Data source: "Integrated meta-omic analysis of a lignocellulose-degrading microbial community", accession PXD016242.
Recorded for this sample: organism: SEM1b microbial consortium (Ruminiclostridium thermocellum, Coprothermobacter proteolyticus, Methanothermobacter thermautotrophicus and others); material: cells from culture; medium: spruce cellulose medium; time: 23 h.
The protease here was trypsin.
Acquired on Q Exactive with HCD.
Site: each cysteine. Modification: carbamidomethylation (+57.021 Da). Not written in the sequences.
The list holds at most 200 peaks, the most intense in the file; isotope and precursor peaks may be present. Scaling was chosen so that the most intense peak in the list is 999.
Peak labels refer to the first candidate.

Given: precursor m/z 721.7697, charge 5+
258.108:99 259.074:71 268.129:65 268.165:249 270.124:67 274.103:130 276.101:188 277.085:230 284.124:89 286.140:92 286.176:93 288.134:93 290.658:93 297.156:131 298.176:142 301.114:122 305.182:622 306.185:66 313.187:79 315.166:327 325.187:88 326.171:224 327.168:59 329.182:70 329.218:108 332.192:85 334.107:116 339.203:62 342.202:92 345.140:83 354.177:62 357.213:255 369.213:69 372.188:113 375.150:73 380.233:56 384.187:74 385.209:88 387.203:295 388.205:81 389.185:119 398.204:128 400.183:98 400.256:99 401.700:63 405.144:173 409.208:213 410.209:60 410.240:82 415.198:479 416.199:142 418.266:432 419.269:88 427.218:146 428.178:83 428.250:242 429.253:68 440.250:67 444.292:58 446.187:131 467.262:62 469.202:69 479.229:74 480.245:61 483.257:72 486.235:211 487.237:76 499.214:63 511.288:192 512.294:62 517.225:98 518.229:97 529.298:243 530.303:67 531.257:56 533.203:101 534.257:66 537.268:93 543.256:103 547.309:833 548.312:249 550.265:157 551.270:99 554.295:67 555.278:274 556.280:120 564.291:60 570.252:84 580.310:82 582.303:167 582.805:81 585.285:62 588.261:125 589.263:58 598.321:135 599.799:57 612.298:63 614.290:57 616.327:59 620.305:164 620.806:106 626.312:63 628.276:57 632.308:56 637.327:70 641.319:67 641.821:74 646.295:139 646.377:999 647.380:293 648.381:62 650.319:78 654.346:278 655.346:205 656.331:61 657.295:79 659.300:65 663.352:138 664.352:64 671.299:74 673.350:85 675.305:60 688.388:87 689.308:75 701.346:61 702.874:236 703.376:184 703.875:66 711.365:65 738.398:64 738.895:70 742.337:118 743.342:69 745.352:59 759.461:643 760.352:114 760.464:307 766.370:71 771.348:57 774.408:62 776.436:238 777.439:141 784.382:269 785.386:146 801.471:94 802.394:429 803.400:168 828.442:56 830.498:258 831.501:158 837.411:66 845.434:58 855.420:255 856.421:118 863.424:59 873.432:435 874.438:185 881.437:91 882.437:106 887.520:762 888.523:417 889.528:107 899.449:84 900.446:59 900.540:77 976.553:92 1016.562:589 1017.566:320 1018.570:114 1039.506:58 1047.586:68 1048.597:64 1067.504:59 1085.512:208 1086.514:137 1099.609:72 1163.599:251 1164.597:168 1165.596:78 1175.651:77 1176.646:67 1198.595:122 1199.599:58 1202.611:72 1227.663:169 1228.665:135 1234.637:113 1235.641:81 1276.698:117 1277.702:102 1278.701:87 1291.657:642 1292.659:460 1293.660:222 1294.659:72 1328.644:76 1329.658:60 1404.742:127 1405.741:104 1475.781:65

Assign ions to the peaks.
y3+ +TGK 305.18, y4+ +L 418.27, y5+ +E 547.31, y6+ +V 646.38, y7+ +L 759.46, y7++ 380.23, y8+ +A 830.50, y9+ +G 887.52, y10+ +E 1016.56, y11+ +M(+15.99) 1163.60, y11++ 582.30, y12+ +A 1234.64, y13+ +G 1291.66, y14+ +I 1404.74, y14++ 702.87, y15+ +A 1475.78, y15++ 738.40, b3+ +ITA 286.18, b4+ +A 357.21, b5+ +A 428.25, b6+ +T 529.30, b7+ +S 616.33, b8+ +G 673.35, b9+ +E 802.39, b10+ +A 873.43, b12+ +PD 1085.51, b13+ +I 1198.60, y4-H2O+ 400.26, y13-CH4SO+ 1227.66, y13-H2O++ 637.33, b3-H2O+ 268.17, b4-H2O+ 339.20, b5-H2O+ 410.24, b6-H2O+ 511.29, b7-H2O+ 598.32, b9-H2O+ 784.38, b10-H2O+ 855.42, b12-H2O+ 1067.50, a4+ 329.22, a10+ 845.43, GEA internal 258.11, M(+15.99)E-H2O internal 259.07, TW-H2O internal 270.12, SGE internal 274.10, GAM(+15.99) internal 276.10, M(+15.99)E internal 277.09, APD internal 284.12, TW internal 288.13, AAIG internal 313.19, TAAA internal 315.17, PDI internal 326.17, TQV internal 329.18, M(+15.99)EG internal 334.11, LVE internal 342.20, SGEA internal 345.14, QVGS internal 372.19, TSGE internal 375.15, TWT internal 389.19, GAM(+15.99)E internal 405.14, PDIT internal 427.22, PDITQ internal 555.28, PDITQV internal 654.35, y3+ isotope 306.19, y4+ isotope 419.27, b5+ isotope 429.25, b6-H2O+ isotope 512.29, b6+ isotope 530.30, y5+ isotope 548.31, PDITQ internal isotope 556.28, y11++ isotope 582.81, y6+ isotope 647.38, y6+ 2nd isotope 648.38, PDITQV internal isotope 655.35, y14++ isotope 703.38, y14++ 2nd isotope 703.88, y15++ isotope 738.90, y7+ isotope 760.46, b9-H2O+ isotope 785.39, b9+ isotope 803.40, y8+ isotope 831.50, b10-H2O+ isotope 856.42, b10+ isotope 874.44, y9+ isotope 888.52, y9+ 2nd isotope 889.53, y10+ isotope 1017.57, y10+ 2nd isotope 1018.57, b12+ isotope 1086.51, y11+ isotope 1164.60, y11+ 2nd isotope 1165.60, b13+ isotope 1199.60, y13-CH4SO+ isotope 1228.67, y12+ isotope 1235.64, y13+ isotope 1292.66, y13+ 2nd isotope 1293.66, y13+ 3rd isotope 1294.66, y14+ isotope 1405.74

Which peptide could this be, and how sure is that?
ITAAATSGEAPDITQVGSTWTAAIGAM(+15.99)EGALVELTGK
Estimated confidence: almost certain

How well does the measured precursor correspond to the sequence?
Since the calculated m/z is 721.7668, the error works out to +4.0 ppm.